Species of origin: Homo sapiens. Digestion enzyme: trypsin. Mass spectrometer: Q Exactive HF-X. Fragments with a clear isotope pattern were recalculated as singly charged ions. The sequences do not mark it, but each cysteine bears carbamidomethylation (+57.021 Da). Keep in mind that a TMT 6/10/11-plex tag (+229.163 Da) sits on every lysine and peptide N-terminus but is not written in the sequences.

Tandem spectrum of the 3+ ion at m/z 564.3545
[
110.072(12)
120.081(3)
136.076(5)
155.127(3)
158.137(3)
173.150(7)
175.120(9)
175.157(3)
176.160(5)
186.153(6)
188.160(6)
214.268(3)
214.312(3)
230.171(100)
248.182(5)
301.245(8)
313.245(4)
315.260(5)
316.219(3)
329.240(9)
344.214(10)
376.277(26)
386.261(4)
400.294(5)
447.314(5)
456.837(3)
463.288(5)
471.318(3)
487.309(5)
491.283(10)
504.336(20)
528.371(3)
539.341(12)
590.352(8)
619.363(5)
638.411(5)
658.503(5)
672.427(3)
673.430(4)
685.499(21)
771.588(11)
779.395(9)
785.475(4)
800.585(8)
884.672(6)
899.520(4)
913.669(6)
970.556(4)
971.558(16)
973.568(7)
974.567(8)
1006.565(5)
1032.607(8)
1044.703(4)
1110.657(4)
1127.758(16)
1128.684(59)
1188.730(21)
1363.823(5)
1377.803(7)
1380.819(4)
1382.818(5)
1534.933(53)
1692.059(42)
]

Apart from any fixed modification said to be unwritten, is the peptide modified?
None to report.

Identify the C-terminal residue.
That is lysine (K).

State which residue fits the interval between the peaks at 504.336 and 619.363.
The step is 115.027; aspartate (D) has residue mass 115.027 and matches it.

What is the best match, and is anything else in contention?
1) VKLLCDQK - very high

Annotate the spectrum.
230.171,cleaved tag
376.277,y(1)
504.336,y(2)
771.588,a(3)
329.240,b(1)
779.395,y(4)
301.245,a(1)
400.294,b(3)^2
658.503,a(2)
619.363,y(3)
487.309,y(2)-NH3
456.837,b(4)^2